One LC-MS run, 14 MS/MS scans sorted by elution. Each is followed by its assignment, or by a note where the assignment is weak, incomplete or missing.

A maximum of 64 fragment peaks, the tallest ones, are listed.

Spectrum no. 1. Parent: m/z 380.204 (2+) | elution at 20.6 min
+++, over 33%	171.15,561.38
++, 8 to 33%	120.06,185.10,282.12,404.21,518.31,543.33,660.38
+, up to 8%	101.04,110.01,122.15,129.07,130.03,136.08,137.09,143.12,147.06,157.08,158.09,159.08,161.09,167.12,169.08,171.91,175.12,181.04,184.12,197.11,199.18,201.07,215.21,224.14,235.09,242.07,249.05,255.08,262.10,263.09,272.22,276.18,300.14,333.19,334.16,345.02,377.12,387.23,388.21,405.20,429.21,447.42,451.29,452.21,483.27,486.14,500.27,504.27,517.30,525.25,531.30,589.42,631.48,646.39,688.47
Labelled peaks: {"y1": 185.10, "y2": 300.14, "y4": 504.27, "y5": 561.38, "y6": 660.38, "b2": 199.18, "y1-18": 167.12, "y2-18": 282.12, "y3-18": 429.21, "y5-18": 543.33, "a2": 171.15, "immonium F": 120.06}
Candidate sequences:
1) VVGGFDR[Label:13C(6)15N(4)]: 0.99
Chemical formula: C27[13C]6H52N6[15N]4O10
Monoisotopic mass: 758.3951 Da

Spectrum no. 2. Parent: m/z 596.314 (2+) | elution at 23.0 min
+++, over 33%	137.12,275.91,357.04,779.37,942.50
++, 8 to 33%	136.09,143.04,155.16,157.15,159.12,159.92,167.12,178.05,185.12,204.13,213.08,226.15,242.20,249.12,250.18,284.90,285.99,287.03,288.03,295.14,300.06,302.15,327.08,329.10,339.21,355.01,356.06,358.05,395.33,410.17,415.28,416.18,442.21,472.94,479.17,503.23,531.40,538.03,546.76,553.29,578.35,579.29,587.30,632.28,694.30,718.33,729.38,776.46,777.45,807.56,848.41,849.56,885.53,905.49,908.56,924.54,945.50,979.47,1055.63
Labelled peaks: {"y1": 155.16, "y2": 242.20, "y3": 329.10, "y4": 416.18, "y5": 531.40, "y6": 632.28, "y7": 779.37, "y8": 942.50, "y9": 1055.63, "b6": 776.46, "y1-18": 137.12, "b3-18": 395.33, "precursor-18^2+": 587.30, "immonium Y": 136.09}
Candidate sequences:
1) K[Label:13C(6)15N(2)]IYFTDSSSK[Label:13C(6)15N(2)]: 0.99
Chemical formula: C41[13C]12H82N8[15N]4O18
Monoisotopic mass: 1190.6154 Da

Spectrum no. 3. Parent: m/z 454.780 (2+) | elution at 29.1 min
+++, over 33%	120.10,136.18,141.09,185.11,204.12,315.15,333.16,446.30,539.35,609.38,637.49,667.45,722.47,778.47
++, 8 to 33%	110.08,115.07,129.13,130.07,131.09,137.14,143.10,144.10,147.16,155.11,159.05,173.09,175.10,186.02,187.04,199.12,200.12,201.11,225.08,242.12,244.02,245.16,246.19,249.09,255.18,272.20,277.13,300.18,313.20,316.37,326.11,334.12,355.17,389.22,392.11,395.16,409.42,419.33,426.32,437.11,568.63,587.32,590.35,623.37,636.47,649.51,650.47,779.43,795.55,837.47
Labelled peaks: {"y1": 185.11, "y3": 355.17, "y4": 426.32, "y5": 539.35, "y6": 667.45, "y7": 795.55, "b2-17 or y2-17": 225.08, "y2 or b2": 242.12, "b6-17 or y6-17": 650.47}
Candidate sequences:
1) LQQLALGR[Label:13C(6)15N(4)]: 0.99
Chemical formula: C33[13C]6H71N9[15N]4O11
Monoisotopic mass: 907.5479 Da

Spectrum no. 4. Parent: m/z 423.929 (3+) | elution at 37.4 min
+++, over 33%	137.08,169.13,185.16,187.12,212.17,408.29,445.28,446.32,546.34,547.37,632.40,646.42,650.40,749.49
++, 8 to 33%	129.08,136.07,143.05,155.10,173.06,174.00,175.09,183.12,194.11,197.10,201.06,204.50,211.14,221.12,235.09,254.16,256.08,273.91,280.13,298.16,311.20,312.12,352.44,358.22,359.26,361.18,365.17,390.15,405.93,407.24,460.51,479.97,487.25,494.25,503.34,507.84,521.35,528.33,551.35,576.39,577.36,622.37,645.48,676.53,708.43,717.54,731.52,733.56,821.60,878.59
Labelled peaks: {"y1": 155.10, "y2": 212.17, "y3": 311.20, "y4": 408.29, "y8": 878.59, "y9^2+": 507.84, "b6": 650.40, "y1-18": 137.08, "y2-18": 194.11, "b6-18": 632.40, "a2": 129.08, "b5-18 or y5-18": 503.34, "y5 or b5": 521.35, "y7 or b7": 749.49}
Candidate sequences:
1) VGVK[Label:13C(6)15N(2)]EEVLPVGK[Label:13C(6)15N(2)]: 0.99
Chemical formula: C45[13C]12H100N10[15N]4O17
Monoisotopic mass: 1268.7675 Da

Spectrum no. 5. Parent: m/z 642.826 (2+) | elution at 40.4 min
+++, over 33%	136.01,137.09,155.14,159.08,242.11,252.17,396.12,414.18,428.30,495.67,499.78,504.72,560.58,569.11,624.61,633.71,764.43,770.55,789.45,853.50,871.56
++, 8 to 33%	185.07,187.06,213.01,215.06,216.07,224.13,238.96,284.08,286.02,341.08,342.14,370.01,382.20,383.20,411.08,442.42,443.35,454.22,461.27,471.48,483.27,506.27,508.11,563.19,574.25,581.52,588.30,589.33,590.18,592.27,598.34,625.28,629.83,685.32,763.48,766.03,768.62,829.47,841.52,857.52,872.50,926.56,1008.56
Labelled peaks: {"y1": 155.14, "y2": 242.11, "y3": 428.30, "y7": 770.55, "y8": 871.56, "y9": 1008.56, "y9^2+": 504.72, "b3": 414.18, "b8": 857.52, "y1-18": 137.09, "y2-18": 224.13, "b3-18": 396.12, "b5-18": 598.34, "a5": 588.30, "a8": 829.47, "precursor-18^2+": 633.71, "immonium W": 159.08, "y8 isotope": 872.50}
Candidate sequences:
1) EFHTTGLAWSK[Label:13C(6)15N(2)]: 0.99
Chemical formula: C53[13C]6H85N13[15N]2O17
Monoisotopic mass: 1283.6390 Da

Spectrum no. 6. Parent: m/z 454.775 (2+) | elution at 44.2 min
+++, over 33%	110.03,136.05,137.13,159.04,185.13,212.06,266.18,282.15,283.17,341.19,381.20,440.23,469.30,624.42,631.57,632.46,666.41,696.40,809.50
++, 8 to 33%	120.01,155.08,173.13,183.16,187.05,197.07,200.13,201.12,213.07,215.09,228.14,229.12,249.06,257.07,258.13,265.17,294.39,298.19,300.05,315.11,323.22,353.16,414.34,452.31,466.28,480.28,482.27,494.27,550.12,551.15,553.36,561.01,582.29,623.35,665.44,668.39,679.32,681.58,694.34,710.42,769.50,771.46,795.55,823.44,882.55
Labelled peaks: {"y1": 155.08, "y3": 469.30, "y4": 582.29, "y5": 696.40, "y6": 809.50, "b4": 440.23, "y1-18": 137.13, "y2-18": 265.17, "y5-17": 679.32, "a2": 185.13, "immonium W": 159.04}
Candidate sequences:
1) VLNLWQK[Label:13C(6)15N(2)]: 0.99
Chemical formula: C37[13C]6H69N9[15N]2O10
Monoisotopic mass: 907.5371 Da

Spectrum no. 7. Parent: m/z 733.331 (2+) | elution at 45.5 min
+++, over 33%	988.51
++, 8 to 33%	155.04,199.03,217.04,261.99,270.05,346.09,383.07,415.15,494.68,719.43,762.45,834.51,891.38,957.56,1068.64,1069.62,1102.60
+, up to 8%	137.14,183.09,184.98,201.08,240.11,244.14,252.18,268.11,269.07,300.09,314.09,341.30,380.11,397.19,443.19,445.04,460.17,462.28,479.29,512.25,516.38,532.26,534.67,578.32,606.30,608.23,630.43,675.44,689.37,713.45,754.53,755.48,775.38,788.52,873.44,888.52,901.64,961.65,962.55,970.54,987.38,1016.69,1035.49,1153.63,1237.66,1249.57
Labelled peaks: {"y1": 155.04, "y2": 270.05, "y3": 383.07, "y4": 512.25, "y5": 675.44, "y6": 762.45, "y7": 891.38, "y8": 988.51, "y8^2+": 494.68, "y9": 1102.60, "y10": 1249.57, "b2": 217.04, "y1-18": 137.14, "y2-18": 252.18, "y7-18": 873.44, "y8-18": 970.54, "b2-18": 199.03, "b3-18": 346.09, "b4-18": 460.17}
Candidate sequences:
1) ESFNPESYELDK[Label:13C(6)15N(2)]: 0.99
Chemical formula: C58[13C]6H92N12[15N]2O25
Monoisotopic mass: 1464.6500 Da

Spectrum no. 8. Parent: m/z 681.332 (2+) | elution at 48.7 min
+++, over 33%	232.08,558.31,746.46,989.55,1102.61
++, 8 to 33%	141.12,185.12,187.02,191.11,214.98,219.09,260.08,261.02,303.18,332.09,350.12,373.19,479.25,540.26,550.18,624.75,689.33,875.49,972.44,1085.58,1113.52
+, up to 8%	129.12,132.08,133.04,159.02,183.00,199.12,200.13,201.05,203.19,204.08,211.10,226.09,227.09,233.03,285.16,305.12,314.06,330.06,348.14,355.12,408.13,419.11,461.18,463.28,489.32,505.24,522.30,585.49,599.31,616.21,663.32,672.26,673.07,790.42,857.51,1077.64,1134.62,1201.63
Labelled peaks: {"y1": 185.12, "y2": 348.14, "y3": 461.18, "y4": 558.31, "y5": 689.33, "y6": 746.46, "y7": 875.49, "y8": 989.55, "y9": 1102.61, "y10": 1201.63, "b2": 260.08, "b3": 373.19, "b5": 616.21, "y4-18": 540.26, "y7-18": 857.51, "y8-17": 972.44, "y9-17": 1085.58, "b3-18": 355.12, "b5-17": 599.31, "a2": 232.08}
Candidate sequences:
1) C[Carbamidomethyl]VLNEGMPIYR[Label:13C(6)15N(4)]: 0.99
Chemical formula: C52[13C]6H94N12[15N]4O17S2
Monoisotopic mass: 1360.6507 Da

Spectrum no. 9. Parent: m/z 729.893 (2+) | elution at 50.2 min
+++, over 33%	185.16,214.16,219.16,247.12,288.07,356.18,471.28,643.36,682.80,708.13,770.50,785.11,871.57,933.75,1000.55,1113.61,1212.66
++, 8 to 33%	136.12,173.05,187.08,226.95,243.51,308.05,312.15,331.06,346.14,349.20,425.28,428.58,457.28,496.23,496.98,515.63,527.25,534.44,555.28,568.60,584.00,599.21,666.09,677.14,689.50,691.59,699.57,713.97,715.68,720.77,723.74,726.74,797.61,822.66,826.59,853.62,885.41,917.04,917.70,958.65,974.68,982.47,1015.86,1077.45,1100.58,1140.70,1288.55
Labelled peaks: {"y1": 185.16, "y5": 527.25, "y8": 770.50, "y9": 871.57, "y10": 1000.55, "y11": 1113.61, "y12": 1212.66, "b2": 247.12, "b3": 346.14, "b6": 689.50, "a2": 219.16, "precursor-18^2+": 720.77}
Candidate sequences:
1) FVVLETGGEAGITR[Label:13C(6)15N(4)]: 0.99
Chemical formula: C58[13C]6H105N13[15N]4O21
Monoisotopic mass: 1457.7754 Da

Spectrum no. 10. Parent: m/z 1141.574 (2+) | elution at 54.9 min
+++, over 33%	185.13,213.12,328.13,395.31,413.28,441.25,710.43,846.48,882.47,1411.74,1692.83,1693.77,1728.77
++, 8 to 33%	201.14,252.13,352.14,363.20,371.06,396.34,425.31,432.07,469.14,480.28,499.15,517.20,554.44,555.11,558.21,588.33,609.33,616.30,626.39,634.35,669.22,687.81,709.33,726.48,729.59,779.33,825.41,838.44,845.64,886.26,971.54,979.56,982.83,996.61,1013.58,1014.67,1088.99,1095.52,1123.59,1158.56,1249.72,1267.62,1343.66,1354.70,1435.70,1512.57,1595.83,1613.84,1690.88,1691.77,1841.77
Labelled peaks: {"y2": 252.13, "y4": 480.28, "y5": 609.33, "y6": 710.43, "y8": 882.47, "y9": 996.61, "y10": 1095.52, "y12": 1267.62, "y12^2+": 634.35, "y13": 1354.70, "y14": 1411.74, "y16": 1613.84, "y17": 1728.77, "y18": 1841.77, "b2": 213.12, "b3": 328.13, "b4": 441.25, "b5": 554.44, "b6": 669.22, "y3-18": 363.20, "y9-17": 979.56, "y16-18": 1595.83, "a2": 185.13, "a4": 413.28}
Candidate sequences:
1) IVDIIDTTGSGDVNTATEVEPK[Label:13C(6)15N(2)]: 0.99
Chemical formula: C90[13C]6H160N22[15N]2O39
Monoisotopic mass: 2281.1417 Da

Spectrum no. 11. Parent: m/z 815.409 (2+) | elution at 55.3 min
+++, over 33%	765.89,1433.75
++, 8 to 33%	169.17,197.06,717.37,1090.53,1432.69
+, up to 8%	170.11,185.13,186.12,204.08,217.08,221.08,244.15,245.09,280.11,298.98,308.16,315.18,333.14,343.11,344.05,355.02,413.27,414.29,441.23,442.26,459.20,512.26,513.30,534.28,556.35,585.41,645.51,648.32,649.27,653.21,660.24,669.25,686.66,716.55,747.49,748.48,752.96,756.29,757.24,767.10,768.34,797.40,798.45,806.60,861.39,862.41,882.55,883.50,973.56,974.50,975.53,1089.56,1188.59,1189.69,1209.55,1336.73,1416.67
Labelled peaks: {"y2": 204.08, "y3": 333.14, "y5": 534.28, "y6": 648.32, "y7": 747.49, "y8": 862.41, "y9": 975.53, "y10": 1090.53, "y11": 1189.69, "y12": 1336.73, "y13": 1433.75, "y13^2+": 717.37, "y14^2+": 765.89, "b2": 197.06, "b4": 441.23, "b8": 883.50, "y2-18": 186.12, "y3-18": 315.18, "y13-17": 1416.67, "a2": 169.17, "a4": 413.27, "a5": 512.26, "precursor-18^2+": 806.60}
Candidate sequences:
1) VPPFVDLN[Deamidated]VNSNEGK: 0.80
2) VPPFVDLNVN[Deamidated]SNEGK: 0.15
The peaks do not settle the modification site.

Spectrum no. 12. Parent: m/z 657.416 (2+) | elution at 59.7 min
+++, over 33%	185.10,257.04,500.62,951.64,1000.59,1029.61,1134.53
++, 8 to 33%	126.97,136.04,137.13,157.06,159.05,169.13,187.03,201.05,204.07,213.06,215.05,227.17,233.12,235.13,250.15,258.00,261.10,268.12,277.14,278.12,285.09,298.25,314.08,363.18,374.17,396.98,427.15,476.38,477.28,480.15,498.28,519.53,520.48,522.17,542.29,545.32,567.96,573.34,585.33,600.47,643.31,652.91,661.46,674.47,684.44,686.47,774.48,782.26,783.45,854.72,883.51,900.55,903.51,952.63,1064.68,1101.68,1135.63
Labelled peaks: {"y1": 185.10, "y2": 298.25, "y5": 585.33, "y6": 684.44, "y7": 783.45, "y9": 951.64, "y9^2+": 476.38, "y10": 1064.68, "b2": 250.15, "b3": 363.18, "b2-17": 233.12, "b9-18": 883.51, "a11": 1101.68, "y9 isotope": 952.63}
Candidate sequences:
1) LK[Label:13C(6)15N(2)]LPAVVTADLR[Label:13C(6)15N(4)]: 0.99
Chemical formula: C47[13C]12H106N10[15N]6O16
Monoisotopic mass: 1312.8197 Da

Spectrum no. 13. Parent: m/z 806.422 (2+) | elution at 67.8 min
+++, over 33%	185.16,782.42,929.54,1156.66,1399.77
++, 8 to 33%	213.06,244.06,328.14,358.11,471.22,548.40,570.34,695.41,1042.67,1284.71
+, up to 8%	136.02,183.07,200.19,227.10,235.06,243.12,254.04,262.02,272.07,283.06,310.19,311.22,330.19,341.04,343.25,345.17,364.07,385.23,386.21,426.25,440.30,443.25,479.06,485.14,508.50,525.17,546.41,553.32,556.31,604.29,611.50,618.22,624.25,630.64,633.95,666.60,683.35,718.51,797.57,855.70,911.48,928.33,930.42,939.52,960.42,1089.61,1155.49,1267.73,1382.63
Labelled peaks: {"y2": 272.07, "y3": 385.23, "y4": 548.40, "y5": 695.41, "y6": 782.42, "y7": 929.54, "y8": 1042.67, "y9": 1156.66, "y10": 1284.71, "y11": 1399.77, "b2": 213.06, "b3": 328.14, "b5": 570.34, "b6": 683.35, "y7-18": 911.48, "y10-17": 1267.73, "y11-17": 1382.63, "b3-18": 310.19, "b3-17": 311.22, "b5-17": 553.32, "y1 or a2": 185.16, "precursor-18^2+": 797.57, "immonium Y": 136.02, "y7 isotope": 930.42}
Candidate sequences:
1) LVDQNIFSFYLSR[Label:13C(6)15N(4)]: 0.99
Chemical formula: C69[13C]6H112N14[15N]4O21
Monoisotopic mass: 1610.8332 Da

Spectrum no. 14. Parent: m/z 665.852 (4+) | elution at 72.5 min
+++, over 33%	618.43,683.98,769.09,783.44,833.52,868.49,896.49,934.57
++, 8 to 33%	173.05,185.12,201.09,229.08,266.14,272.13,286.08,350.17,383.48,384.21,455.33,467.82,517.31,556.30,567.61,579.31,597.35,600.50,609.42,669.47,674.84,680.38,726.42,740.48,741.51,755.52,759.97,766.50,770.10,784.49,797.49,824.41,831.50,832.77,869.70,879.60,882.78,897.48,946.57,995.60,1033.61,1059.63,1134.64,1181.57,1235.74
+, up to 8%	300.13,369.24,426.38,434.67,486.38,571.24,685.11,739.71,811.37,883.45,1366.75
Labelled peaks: no assignments
Candidate sequences: unidentified

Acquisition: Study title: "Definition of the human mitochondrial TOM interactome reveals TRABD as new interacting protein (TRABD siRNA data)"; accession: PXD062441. The sample under study is from Homo sapiens. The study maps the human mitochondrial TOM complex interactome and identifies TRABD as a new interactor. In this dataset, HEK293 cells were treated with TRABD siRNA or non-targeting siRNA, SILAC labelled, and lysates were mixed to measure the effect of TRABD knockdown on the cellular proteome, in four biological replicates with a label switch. Experimental condition: strain: HEK293 Flp-In T-REx; material: whole cell lysate; medium: SILAC DMEM high glucose with 10% dialyzed FBS; time: 72 h after siRNA transfection; silac mix: TRABD siRNA versus non-targeting siRNA. Protein digestion was performed with trypsin. Spectra were acquired by HCD fragmentation; the instrument was Orbitrap Ascend. Fragment masses are of low resolution, good to about 0.5 m/z.